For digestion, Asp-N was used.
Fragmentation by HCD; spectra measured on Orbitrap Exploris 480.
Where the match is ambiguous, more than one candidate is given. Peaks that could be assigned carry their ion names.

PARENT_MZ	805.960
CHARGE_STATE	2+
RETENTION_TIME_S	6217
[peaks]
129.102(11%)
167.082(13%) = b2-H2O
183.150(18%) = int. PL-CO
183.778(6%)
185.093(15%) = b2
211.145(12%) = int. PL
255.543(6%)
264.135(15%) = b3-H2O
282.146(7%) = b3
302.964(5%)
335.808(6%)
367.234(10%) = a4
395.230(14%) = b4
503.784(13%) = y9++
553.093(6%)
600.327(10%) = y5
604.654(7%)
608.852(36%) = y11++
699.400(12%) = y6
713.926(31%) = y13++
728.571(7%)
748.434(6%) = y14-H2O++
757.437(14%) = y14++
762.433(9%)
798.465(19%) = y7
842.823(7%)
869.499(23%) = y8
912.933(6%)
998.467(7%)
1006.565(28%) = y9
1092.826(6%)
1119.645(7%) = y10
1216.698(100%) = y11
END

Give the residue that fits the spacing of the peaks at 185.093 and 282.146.
With a residue mass of 97.053, proline (P) matches the gap of 97.053.

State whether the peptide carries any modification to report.
Negative.

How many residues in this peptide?
15 amino acid residues.

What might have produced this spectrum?
PSPLPLHAVVWAPRA - very high

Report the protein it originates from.
Protein purity of essence (LOC113494523, A0A7E5VK81), residues 1025 to 1039.

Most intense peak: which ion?
That's y11 at m/z 1216.698, in other words the last 11 residues (PLHAVVWAPRA), charge 1+.

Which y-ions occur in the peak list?
y5, y6, y7, y8, y9, y10, y11, y13 and y14.

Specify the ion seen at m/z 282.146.
The peak at m/z 282.146 is b3: the first 3 residues (PSP), charge 1+.